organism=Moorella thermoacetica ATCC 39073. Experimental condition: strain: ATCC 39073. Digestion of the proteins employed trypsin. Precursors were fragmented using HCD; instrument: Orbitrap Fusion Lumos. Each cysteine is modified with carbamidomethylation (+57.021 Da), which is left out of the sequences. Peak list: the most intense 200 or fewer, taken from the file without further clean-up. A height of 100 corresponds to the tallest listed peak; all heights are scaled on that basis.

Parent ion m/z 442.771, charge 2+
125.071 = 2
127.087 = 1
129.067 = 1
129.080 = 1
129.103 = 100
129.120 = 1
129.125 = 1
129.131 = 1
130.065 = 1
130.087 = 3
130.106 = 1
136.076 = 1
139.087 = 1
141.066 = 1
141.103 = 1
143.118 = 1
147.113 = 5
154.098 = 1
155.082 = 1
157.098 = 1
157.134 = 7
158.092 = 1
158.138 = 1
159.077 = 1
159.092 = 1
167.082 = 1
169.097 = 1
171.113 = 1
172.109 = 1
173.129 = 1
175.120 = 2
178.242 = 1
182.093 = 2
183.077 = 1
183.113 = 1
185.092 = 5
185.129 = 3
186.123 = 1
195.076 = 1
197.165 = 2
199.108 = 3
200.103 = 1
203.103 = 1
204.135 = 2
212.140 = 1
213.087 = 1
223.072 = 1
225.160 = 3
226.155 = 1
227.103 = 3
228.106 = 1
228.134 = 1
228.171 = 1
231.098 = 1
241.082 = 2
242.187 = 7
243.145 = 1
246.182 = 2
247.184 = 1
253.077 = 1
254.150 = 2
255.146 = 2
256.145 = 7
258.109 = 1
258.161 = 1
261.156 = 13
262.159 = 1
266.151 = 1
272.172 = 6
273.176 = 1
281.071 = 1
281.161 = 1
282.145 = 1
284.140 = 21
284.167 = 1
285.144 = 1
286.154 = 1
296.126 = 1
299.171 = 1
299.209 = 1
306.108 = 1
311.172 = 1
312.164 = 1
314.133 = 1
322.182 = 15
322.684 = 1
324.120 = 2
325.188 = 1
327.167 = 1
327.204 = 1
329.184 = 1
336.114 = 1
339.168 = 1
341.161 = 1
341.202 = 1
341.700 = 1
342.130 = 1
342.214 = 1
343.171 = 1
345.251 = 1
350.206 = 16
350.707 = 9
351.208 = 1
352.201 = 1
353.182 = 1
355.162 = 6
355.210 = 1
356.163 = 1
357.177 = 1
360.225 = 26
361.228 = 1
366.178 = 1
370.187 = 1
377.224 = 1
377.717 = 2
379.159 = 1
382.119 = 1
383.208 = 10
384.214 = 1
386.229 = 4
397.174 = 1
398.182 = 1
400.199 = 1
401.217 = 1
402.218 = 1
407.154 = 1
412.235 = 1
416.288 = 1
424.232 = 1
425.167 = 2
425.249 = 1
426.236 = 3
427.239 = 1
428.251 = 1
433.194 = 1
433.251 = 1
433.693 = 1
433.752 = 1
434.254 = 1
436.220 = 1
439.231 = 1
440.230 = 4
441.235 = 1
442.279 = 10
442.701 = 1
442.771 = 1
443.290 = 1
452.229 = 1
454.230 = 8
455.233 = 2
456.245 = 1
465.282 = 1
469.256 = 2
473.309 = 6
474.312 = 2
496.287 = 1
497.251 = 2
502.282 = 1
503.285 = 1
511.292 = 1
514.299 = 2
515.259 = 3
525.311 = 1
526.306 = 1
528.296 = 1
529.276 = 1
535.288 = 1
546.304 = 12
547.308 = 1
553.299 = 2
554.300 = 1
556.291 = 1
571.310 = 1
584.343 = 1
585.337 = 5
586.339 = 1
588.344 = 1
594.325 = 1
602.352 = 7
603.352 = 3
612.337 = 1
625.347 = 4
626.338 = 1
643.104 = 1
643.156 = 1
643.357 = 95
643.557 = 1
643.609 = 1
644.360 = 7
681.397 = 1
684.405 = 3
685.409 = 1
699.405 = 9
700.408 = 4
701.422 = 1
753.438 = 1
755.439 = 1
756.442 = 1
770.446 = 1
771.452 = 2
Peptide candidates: {"LKPWVGGK": 0.99}
Molecular formula: C43H69N11O9 | Calculated mass: 883.5280 Da | Intensity explained: 55% | Bonds covered: 7 of 7 | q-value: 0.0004 | Stretches of unproven order: none
Peak annotations:
129.103 y1-H2O
130.087 y1-NH3
147.113 y1
159.092 imm W
186.123 y2-H2O
204.135 y2
225.160 b2-NH3
242.187 b2
243.145 y3-H2O
261.156 y3
262.159 y3 M+1
322.182 y6++
322.684 y6++ M+1
342.214 y4-H2O
360.225 y4
361.228 y4 M+1
377.717 y7-NH3++
383.208 int. PWV
384.214 int. PWV M+1
386.229 y7++
400.199 int. WVGG
412.235 int. KPW
440.230 int. PWVG
441.235 int. PWVG M+1
442.771 parent++
497.251 int. PWVGG
529.276 y5-NH3
546.304 y5
547.308 y5 M+1
643.357 y6
644.360 y6 M+1
771.452 y7
Likely interfering peptide: QAVAIEPR (2+, m/z 442.25): y1 175.120, b2 200.103, y2 272.172, b3 299.171, y3 401.217, y4 514.299, y5 585.337, b6 612.337, y6 684.405, y7 755.439